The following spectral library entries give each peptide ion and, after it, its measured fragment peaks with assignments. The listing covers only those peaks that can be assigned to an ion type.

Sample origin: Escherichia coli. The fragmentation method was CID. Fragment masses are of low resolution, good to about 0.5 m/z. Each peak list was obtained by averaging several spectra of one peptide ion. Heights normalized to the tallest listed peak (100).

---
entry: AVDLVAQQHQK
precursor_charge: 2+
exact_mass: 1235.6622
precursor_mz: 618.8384
x: [258.20, 286.10, 399.10, 400.20, 470.30, 476.30, 480.20, 498.40, 499.30, 534.20, 540.30, 569.30, 583.50, 609.60, 668.30, 697.60, 722.20, 739.40, 740.40, 838.30, 962.70, 963.70]
rel_int: [13, 15, 27, 5, 15, 17, 4, 18, 3, 38, 9, 3, 10, 45, 12, 3, 5, 100, 31, 38, 30, 9]
assignment: ["a3+ or y2-NH3+", "b3+", "b4+", "b4+ M+1", "a5+", "y8++", "b5-H2O+", "b5+", "b5+ M+1", "y9++", "y4+", "b6+", "y10++", "prec-H2O++", "y5+", "b7+", "y6-NH3+", "y6+", "y6+ M+1", "y7+", "b9+", "b9+ M+1"]
Assignment confidence: firm, 99%

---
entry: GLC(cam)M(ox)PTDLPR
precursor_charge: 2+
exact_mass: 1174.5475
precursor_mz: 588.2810
x: [272.20, 331.20, 385.30, 386.30, 478.10, 479.20, 494.40, 500.30, 501.40, 503.30, 547.30, 601.40, 676.30, 680.40, 698.40, 699.40, 773.40, 791.30, 792.40, 845.40, 846.50, 904.40, 905.50, 1005.40, 1006.50]
rel_int: [10, 8, 13, 3, 17, 3, 10, 6, 2, 100, 4, 4, 3, 6, 95, 27, 3, 9, 3, 26, 8, 12, 4, 7, 3]
assignment: ["y2+", "b3+", "y3+", "y3+ M+1", "b4+", "b4+ M+1", "y8-H2O++", "y4+", "y4+ M+1", "y8++", "a5+", "y5+", "b6+", "y6-H2O+", "y6+", "y6+ M+1", "b7-H2O+", "b7+", "b7+ M+1", "y7+", "y7+ M+1", "b8+", "b8+ M+1", "y8+", "y8+ M+1"]
Assignment confidence: firm, 99%

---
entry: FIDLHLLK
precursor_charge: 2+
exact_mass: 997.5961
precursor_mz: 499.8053
x: [233.10, 260.30, 261.10, 369.70, 373.30, 376.10, 377.00, 426.30, 510.30, 511.30, 623.30, 624.40, 626.30, 627.20, 738.30, 851.40, 852.30, 853.40]
rel_int: [27, 5, 10, 4, 4, 6, 1, 6, 6, 1, 9, 3, 4, 1, 100, 5, 12, 5]
assignment: ["a2+", "y2+", "b2+", "y6++", "y3+", "b3+", "b3+ M+1", "y7++", "y4+", "y4+ M+1", "y5+", "y5+ M+1", "b5+", "b5+ M+1", "y6+", "y7+", "b7+", "b7+ M+1"]
Assignment confidence: firm, 99%

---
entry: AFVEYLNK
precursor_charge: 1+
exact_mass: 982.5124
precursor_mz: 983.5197
x: [374.30, 375.40, 447.20, 537.30, 610.30, 611.40, 648.30, 666.30, 667.40, 695.30, 723.40, 724.30, 765.30, 837.40, 965.60]
rel_int: [41, 14, 29, 100, 70, 35, 19, 56, 21, 54, 89, 33, 39, 27, 75]
assignment: ["y3+", "y3+ M+1", "b4+", "y4+", "b5+", "b5+ M+1", "y5-H2O+", "y5+", "y5+ M+1", "a6+", "b6+", "b6+ M+1", "y6+", "b7+", "prec-H2O+"]
Assignment confidence: firm, 99%